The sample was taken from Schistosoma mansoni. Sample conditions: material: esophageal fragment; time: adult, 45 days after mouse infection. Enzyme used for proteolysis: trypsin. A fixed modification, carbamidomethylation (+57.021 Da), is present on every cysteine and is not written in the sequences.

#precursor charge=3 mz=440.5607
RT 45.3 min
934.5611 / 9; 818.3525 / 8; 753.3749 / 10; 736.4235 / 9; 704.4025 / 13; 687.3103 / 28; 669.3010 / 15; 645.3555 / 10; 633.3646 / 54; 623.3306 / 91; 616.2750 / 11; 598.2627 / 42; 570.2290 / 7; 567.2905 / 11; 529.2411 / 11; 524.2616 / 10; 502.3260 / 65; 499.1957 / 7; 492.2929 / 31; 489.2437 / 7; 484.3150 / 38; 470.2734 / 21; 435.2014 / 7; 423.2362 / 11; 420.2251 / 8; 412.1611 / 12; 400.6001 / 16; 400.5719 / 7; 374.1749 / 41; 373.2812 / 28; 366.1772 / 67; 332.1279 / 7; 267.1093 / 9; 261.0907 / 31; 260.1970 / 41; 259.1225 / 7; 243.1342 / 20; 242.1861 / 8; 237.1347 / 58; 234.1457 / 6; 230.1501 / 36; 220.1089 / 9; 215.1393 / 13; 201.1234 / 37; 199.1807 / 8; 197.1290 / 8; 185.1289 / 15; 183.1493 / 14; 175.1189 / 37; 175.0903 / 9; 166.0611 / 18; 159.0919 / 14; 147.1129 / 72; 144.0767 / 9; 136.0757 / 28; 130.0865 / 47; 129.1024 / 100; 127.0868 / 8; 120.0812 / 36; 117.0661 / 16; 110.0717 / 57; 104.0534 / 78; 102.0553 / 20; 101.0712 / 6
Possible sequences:
* VHEYSAMELLK	almost certain, 99%
Mods: none; Formula: C59H94N14O18S; Intensity explained: 64%; Organism: Schistosoma mansoni; Observed mass: 1318.660 Da
Assigned peaks: imm E = 102.0553, imm M = 104.0534, imm H = 110.0717, y1-H2O = 129.1024, y1-NH3 = 130.0865, imm Y = 136.0757, y1 = 147.1129, internal EL-CO = 215.1393, b2 = 237.1347, y2-H2O = 242.1861, internal EL = 243.1342, y2 = 260.1970, internal ME = 261.0907, internal HE = 267.1093, internal AME = 332.1279, b3 = 366.1772, y3 = 373.2812, internal MEL = 374.1749, y4-H2O = 484.3150, y4 = 502.3260, b4 = 529.2411, b5-H2O = 598.2627, b5 = 616.2750, y5 = 633.3646, b6-H2O = 669.3010, b6 = 687.3103, y6 = 704.4025, b7 = 818.3525